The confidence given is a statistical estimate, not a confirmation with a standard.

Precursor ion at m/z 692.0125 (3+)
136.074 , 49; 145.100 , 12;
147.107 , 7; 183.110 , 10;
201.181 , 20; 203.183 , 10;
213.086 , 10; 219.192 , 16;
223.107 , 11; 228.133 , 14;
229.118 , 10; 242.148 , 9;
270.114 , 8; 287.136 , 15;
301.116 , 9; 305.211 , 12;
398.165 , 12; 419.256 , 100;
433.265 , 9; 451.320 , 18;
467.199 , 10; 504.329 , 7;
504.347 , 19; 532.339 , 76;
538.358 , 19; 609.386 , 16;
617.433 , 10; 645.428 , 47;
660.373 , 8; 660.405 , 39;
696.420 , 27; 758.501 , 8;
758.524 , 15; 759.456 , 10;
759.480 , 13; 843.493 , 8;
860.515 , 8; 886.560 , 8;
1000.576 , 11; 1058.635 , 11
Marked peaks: 419.26 [b1+], 532.34 [b2+], 660.41 [b3+], 860.52 [b5+], 228.13 [y2-H2O+], 229.12 [y2-NH3+], 843.49 [b5-NH3+], 1000.58 [b7-H2O+], 504.35 [a2+], 213.09 [int. PD], 242.15 [int. LQ], 301.12 [int. DGQ], 398.17 [int. PDGQ], 136.07 [immonium Y], 305.21 [whole tag]
Possible sequences:
1) (+304.21)-NLQVTASYPDGQSYQV - 0.85
PTMs: an iTRAQ 8-plex tag on the N-terminus
Share of listed intensity explained: 53%
Cleavages seen: 4 of 15
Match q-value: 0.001
Measured neutral mass: 2073.016 Da
Cleavage: one end was not made by the enzyme
Order taken from the database: V4-T5, A6-V16

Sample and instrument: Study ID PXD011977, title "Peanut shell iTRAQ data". Species: Arachis hypogaea. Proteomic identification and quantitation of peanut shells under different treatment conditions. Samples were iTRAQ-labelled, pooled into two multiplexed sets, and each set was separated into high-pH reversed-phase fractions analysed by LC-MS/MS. Sample conditions: run type: fraction series; material: shell; extract: high-pH reversed-phase peptide fraction; itraq channels: mixed treatment conditions. Proteins were cut into peptides with trypsin. What were the spectra measured on? TripleTOF 5600.